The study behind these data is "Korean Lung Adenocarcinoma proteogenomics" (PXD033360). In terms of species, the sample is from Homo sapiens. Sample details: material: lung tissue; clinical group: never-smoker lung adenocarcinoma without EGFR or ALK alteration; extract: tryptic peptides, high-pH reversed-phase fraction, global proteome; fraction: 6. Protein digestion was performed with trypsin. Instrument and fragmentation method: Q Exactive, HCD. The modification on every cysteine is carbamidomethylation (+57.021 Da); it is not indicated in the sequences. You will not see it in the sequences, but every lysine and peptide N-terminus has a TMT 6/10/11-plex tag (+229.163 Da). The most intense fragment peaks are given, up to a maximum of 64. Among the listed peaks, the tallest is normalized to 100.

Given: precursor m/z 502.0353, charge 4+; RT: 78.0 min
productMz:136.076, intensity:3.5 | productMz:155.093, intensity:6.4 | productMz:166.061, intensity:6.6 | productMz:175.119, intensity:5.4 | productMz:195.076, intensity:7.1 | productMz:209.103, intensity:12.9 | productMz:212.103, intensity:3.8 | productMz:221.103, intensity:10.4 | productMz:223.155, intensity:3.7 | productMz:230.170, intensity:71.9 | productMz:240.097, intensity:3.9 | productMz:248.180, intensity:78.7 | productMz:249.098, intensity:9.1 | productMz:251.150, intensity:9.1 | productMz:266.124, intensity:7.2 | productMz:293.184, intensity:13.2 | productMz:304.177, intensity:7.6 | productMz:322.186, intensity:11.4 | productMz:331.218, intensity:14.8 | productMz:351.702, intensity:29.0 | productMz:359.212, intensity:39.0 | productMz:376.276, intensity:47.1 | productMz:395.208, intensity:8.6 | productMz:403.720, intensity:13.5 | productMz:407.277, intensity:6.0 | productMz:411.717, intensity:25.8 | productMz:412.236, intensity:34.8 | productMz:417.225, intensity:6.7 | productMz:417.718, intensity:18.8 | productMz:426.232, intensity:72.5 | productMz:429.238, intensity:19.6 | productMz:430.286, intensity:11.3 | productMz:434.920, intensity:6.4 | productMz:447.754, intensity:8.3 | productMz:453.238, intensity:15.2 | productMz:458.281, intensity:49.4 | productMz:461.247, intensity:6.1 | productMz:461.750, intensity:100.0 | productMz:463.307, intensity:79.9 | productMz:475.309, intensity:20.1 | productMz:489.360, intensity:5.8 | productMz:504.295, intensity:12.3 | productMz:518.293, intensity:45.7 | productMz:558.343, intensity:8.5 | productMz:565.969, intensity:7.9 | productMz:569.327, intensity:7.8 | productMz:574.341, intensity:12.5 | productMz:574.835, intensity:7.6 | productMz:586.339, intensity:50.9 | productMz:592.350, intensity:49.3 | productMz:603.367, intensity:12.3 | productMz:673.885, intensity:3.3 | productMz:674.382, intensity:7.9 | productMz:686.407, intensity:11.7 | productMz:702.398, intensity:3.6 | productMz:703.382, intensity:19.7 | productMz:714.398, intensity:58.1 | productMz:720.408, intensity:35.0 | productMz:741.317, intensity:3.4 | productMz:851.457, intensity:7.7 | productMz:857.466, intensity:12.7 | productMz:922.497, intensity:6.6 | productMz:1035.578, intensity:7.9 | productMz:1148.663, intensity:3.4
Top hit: EVQQHALIHQESK - 99%
PTMs: only the fixed ones
Precursor error: -1.9 ppm
Bonds covered: 12 of 12
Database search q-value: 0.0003
Organism: Homo sapiens
Neutral mass: 2004.112 Da
Residues the ladder does not order: none
Assignments: y1 +K at 376.276, y2 +S at 463.307, y3 +E at 592.350, y4 +Q at 720.408, y5 +H at 857.466, y5++ at 429.238, b1 +E at 359.212, b2 +V at 458.281, b3 +Q at 586.339, b4 +Q at 714.398, b5 +H at 851.457, b5++ at 426.232, b6 +A at 922.497, b6++ at 461.750, b7 +L at 1035.578, b7++ at 518.293, b8 +I at 1148.663, b8++ at 574.835, y2-H2O++ at 223.155, y3-H2O at 574.341, y4-H2O at 702.398, y4-NH3 at 703.382, y4-H2O++ at 351.702, y8-NH3++ at 569.327, b5-H2O++ at 417.225, b5-NH3++ at 417.718, b6-NH3++ at 453.238, a1 at 331.218, a2 at 430.286, a3 at 558.343, a4 at 686.407, int. HA at 209.103, int. IH at 251.150, int. QH at 266.124, int. HAL at 322.186, cleaved tag at 230.170